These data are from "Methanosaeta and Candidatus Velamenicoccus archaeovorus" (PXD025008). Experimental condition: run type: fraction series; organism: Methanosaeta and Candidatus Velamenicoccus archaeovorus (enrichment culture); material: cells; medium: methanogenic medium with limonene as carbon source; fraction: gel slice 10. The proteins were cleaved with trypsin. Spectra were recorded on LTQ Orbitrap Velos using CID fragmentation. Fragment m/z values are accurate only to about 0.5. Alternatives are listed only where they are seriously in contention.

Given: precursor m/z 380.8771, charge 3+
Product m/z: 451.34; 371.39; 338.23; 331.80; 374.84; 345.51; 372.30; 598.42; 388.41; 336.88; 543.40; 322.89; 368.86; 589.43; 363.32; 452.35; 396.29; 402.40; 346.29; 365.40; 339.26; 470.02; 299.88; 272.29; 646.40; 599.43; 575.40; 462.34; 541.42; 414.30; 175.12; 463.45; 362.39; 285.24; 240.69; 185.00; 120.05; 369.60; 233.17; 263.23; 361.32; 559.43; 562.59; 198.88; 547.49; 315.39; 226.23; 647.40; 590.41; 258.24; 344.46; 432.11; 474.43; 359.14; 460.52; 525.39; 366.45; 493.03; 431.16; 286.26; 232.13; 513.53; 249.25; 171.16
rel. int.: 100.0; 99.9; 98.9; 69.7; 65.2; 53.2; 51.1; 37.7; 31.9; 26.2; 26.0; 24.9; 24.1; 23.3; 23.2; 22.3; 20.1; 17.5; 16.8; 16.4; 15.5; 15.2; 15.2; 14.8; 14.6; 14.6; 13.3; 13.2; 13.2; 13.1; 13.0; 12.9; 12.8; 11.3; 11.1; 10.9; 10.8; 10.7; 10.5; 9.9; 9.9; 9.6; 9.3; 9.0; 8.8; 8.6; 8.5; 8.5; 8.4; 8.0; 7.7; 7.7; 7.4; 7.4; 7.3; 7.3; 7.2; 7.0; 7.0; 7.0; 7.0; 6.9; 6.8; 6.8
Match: RKEEFLYR
Posterior probability: 0.99
Competing matches: n/a
PTMs: none; Elemental formula: C52H81N15O14; Calculated monoisotopic mass: 1139.6087 Da; Intensity explained: 42%; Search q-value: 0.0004; Order taken from the database: none
Fragment assignments: y1+ +R at 175.12, y2+ +Y at 338.23, y3+ +L at 451.34, y4+ +F at 598.42, y4++ at 299.88, y7++ +KEE at 493.03, b2+ +RK at 285.24, b3+ +E at 414.30, b4+ +E at 543.40, b4++ at 272.29, b5++ +F at 345.51, b6++ +L at 402.40, b3-H2O+ at 396.29, b4-H2O+ at 525.39, parent-H2O+++ at 374.84, F immonium at 120.05, y3+ iso1 at 452.35, y4+ iso1 at 599.43